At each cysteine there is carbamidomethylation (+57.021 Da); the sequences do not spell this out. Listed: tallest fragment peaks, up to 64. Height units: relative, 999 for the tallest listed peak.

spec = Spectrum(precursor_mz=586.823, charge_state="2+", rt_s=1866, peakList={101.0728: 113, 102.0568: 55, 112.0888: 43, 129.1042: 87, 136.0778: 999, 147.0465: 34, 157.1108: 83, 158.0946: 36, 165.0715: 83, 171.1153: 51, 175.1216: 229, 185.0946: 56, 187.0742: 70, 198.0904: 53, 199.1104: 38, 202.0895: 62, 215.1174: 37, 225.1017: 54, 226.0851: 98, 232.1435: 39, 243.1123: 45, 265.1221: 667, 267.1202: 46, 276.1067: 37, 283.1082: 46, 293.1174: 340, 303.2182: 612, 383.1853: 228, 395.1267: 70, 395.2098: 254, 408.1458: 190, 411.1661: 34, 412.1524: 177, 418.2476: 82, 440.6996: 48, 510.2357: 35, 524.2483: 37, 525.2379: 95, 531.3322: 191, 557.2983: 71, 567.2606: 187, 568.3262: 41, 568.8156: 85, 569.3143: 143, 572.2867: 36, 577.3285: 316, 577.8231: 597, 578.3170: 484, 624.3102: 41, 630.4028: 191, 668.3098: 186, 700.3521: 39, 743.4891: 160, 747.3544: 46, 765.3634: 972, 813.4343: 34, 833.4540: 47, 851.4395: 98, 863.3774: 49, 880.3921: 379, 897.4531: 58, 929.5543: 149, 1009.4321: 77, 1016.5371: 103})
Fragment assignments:
* 577.82 = p-H2O^2
* 578.32 = p-NH3^2
* 175.12 = y1
* 569.31 = b5
* 101.07 = imm. Q
* 1016.54 = y9
* 157.11 = y1-H2O
* 102.06 = imm. E
* 112.09 = imm. R-NH3
* 232.14 = y2
* 700.35 = b6
* 215.12 = y2-NH3
* 158.09 = y1-NH3
* 813.43 = b7
Call: RPVSEMIQGR
Conf.: highly likely, 90%
Modified residues: none | Molecular formula: C48H85N17O15S | Protein: Glycosyltransferase family 2 protein (CKN69_00245, A0A2R7ZXP6) | Taxon: Carnobacterium divergens | Neutral mass: 1171.631 Da
Apparently also in the isolation window: YEDPTGDYGR (2+, m/z 586.76): b2 293.12, y3 395.21, b3 408.15, y4 510.24, y5 567.26, y6 668.31, y7 765.36, y8 880.39, y9 1009.43

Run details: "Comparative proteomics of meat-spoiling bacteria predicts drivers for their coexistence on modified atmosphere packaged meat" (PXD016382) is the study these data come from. Sample details: material: bacterial cells; medium: meat simulation medium; time: exponential growth phase. Peptides were produced with trypsin as the protease. Precursors were fragmented using HCD; instrument: Q Exactive HF-X.